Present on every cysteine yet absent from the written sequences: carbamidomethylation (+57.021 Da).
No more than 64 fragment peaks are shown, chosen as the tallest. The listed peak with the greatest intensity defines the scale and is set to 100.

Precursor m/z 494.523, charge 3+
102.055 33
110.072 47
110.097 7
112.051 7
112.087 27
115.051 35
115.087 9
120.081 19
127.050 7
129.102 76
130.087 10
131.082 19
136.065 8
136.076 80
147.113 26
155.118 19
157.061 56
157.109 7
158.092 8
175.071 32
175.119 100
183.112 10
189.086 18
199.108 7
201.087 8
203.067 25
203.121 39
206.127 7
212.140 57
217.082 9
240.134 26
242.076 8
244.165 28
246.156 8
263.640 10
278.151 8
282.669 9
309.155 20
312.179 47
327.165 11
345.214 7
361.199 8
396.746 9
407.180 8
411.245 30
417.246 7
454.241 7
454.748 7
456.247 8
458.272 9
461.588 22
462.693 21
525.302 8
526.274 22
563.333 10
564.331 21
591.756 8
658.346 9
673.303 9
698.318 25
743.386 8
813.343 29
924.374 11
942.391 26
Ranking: {"SDGS[Phospho]LEDGDDVHR": "leaning, 80%", "S[Phospho]DGSLEDGDDVHR": "doubtful, 15%"}
The peaks do not settle the modification site.
Source protein: Serine incorporator 1 (SERINC1, Q9NRX5); Location: 361-373; Protein's organism: Homo sapiens
Annotation (best match): {"Imm-E": 102.055, "Imm-H": 110.072, "Imm-R-NH3": 112.087, "y1-H2O": 157.109, "y1-NH3": 158.092, "a2": 175.071, "y1": 175.119, "b2": 203.067, "y3++": 206.127, "b3-H2O": 242.076, "y4++": 263.640, "y2": 312.179, "y7++": 407.180, "y3": 411.245, "y8-H2O++": 462.693, "y4": 526.274, "y6": 698.318, "y7": 813.343, "y8-H2O": 924.374, "y8": 942.391}

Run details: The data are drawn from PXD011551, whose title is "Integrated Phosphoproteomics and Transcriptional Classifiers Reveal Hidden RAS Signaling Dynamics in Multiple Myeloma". The sample was prepared from Homo sapiens. Experimental condition: health: multiple myeloma; strain: AMO-1; extract: phosphopeptide enrichment (Fe3+-IMAC). Proteins were cut into peptides with trypsin. Acquisition details: instrument Q Exactive Plus, fragmentation HCD.